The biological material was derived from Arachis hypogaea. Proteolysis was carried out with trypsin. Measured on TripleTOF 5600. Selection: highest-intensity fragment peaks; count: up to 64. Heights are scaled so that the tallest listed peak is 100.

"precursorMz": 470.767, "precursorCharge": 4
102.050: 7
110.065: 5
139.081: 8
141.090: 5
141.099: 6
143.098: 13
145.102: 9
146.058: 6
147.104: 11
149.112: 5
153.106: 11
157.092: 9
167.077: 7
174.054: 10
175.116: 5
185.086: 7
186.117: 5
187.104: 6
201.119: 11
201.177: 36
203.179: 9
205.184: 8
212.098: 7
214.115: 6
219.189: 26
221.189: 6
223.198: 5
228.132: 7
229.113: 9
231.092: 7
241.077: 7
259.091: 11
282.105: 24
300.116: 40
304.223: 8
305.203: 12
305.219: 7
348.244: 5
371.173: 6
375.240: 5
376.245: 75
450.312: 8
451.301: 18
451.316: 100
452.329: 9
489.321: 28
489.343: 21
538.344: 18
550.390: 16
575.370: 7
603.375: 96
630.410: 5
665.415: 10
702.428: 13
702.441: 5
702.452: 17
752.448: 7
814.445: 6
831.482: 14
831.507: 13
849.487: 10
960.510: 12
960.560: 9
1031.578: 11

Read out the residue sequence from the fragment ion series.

Neutral precursor mass: 1879.039 Da, from m/z 470.767 at charge 4+.

The y series is read from the C-terminus and starts from water plus a proton (19.018):
y1 451.316: +432.298 = K(+304.21)
y2 550.390: +99.074 = V
y3 665.415: +115.025 = D
y4 752.448: +87.033 = S
y5 849.487: +97.039 = P
Subtracting the last y ion from MH+: 1030.56 = a gap that this step does not resolve

b ladder (N-terminus first), start = proton (1.007):
b1 376.245: +375.238 = A with the terminal +304.21
b2 489.343: +113.098 = L/I
b3 603.375: +114.032 = N
b4 702.441: +99.066 = V
b5 831.482: +129.041 = E
b7 1031.578: +200.096 = a gap, perhaps A + E

Partial sequence: (+304.21)-ALNVE(200.096 Da)PSDVK(+304.21). Leu and Ile weigh the same, so both are written L.

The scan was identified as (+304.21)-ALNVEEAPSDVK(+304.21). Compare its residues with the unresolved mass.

The gap of 200.096 is EA, calculated 200.080.
Calculated mass 1879.051 Da; observed 1879.039 Da.

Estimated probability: 99%
Labelled peaks: LN internal at 228.132; EE internal at 259.091; PSD internal at 300.116; b1 at 376.245; y1 at 451.316; b2 at 489.343; y2 at 550.390; b3 at 603.375; y3 at 665.415; b4 at 702.441; y4 at 752.448; b5-NH3 at 814.445; b5 at 831.482; y5 at 849.487; b7 at 1031.578